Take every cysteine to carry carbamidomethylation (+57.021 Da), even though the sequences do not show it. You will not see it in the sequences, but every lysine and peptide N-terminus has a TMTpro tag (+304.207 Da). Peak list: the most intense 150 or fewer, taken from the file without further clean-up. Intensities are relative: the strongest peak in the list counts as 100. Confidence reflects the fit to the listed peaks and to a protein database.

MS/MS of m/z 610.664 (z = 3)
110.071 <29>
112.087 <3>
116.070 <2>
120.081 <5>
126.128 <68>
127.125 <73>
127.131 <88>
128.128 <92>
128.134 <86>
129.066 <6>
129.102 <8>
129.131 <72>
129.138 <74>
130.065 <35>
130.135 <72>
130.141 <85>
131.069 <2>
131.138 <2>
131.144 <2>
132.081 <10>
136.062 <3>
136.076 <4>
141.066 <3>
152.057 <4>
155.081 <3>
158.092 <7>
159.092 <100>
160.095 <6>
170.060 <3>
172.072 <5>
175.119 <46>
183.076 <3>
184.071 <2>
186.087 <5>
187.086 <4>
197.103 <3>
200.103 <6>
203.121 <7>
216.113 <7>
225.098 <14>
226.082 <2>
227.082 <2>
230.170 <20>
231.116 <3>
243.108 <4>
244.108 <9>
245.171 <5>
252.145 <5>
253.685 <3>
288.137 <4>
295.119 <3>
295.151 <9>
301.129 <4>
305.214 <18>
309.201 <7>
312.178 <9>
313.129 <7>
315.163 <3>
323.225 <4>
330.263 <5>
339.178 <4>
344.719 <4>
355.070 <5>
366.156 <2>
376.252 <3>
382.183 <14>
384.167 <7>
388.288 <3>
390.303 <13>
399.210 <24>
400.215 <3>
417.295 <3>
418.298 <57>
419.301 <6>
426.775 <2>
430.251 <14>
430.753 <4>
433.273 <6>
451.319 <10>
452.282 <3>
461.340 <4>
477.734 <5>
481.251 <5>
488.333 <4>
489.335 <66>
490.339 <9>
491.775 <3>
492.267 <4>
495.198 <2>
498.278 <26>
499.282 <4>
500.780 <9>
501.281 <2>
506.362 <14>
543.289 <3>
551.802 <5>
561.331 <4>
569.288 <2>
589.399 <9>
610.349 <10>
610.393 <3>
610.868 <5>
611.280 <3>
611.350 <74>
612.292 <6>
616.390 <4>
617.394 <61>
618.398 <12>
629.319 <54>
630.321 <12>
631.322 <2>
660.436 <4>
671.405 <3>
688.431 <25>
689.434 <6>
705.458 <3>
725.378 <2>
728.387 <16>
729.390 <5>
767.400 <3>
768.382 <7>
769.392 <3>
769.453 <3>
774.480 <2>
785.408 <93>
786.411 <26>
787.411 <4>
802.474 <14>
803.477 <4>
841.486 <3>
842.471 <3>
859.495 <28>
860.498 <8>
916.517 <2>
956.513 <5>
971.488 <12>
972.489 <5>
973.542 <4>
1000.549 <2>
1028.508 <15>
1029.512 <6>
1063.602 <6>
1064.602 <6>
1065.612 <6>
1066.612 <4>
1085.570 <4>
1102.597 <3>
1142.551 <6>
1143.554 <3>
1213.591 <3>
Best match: LAQANGWGVMVSHR
Match confidence: high
Elemental formula: C74[13C]7H129N23[15N]2O21S | Theoretical neutral mass: 1828.9691 Da | Share of listed intensity explained: 80% | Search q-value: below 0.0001 | Protein: Alpha-enolase (ENO1, P06733) | Species: Homo sapiens | Neutral mass: 1828.970 Da
Peak assignments:
m/z 175.119: y1
m/z 312.178: y2
m/z 399.210: y3
m/z 498.278: y4
m/z 629.319: y5
m/z 315.163: y5++
m/z 728.387: y6
m/z 785.408: y7
m/z 971.488: y8
m/z 1028.508: y9
m/z 1142.551: y10
m/z 1213.591: y11
m/z 418.298: b1
m/z 489.335: b2
m/z 617.394: b3
m/z 688.431: b4
m/z 802.474: b5
m/z 859.495: b6
m/z 1102.597: b8
m/z 158.092: y1-NH3
m/z 295.151: y2-NH3
m/z 382.183: y3-NH3
m/z 481.251: y4-NH3
m/z 612.292: y5-NH3
m/z 767.400: y7-H2O
m/z 768.382: y7-NH3
m/z 477.734: y8-NH3++
m/z 671.405: b4-NH3
m/z 841.486: b6-H2O
m/z 842.471: b6-NH3
m/z 1085.570: b8-NH3
m/z 390.303: a1
m/z 461.340: a2
m/z 589.399: a3
m/z 660.436: a4
m/z 774.480: a5
m/z 172.072: internal NG
m/z 186.087: internal AN
m/z 197.103: internal SH-CO
m/z 200.103: internal AQ
m/z 203.121: internal VM-CO
m/z 216.113: internal GW-CO
m/z 225.098: internal SH
m/z 231.116: internal VM
m/z 243.108: internal ANG
m/z 244.108: internal GW
m/z 288.137: internal GVM
m/z 301.129: internal GWG
m/z 110.071: Imm-H
m/z 112.087: Imm-R-NH3
m/z 159.092: Imm-W
m/z 305.214: cleaved tag
m/z 126.128: tag reporter
m/z 127.125: tag reporter
m/z 127.131: tag reporter
m/z 128.128: tag reporter
m/z 128.134: tag reporter
m/z 129.131: tag reporter
m/z 129.138: tag reporter
m/z 130.135: tag reporter
m/z 130.141: tag reporter
m/z 131.138: tag reporter
m/z 131.144: tag reporter
m/z 160.095: Imm-W isotope
m/z 400.215: y3 isotope
m/z 419.301: b1 isotope
m/z 490.339: b2 isotope
m/z 499.282: y4 isotope
m/z 618.398: b3 isotope
m/z 630.321: y5 isotope
m/z 631.322: y5 2nd isotope
m/z 689.434: b4 isotope
m/z 729.390: y6 isotope
m/z 769.392: y7-NH3 isotope
m/z 786.411: y7 isotope
m/z 787.411: y7 2nd isotope
m/z 803.477: b5 isotope
m/z 860.498: b6 isotope
m/z 972.489: y8 isotope
m/z 1029.512: y9 isotope
m/z 1143.554: y10 isotope

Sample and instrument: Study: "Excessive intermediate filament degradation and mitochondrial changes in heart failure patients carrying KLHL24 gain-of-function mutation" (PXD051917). In terms of species, the sample is from Homo sapiens. Peptides were generated by digestion with trypsin. Instrument: Orbitrap Exploris 480 (fragmentation by HCD).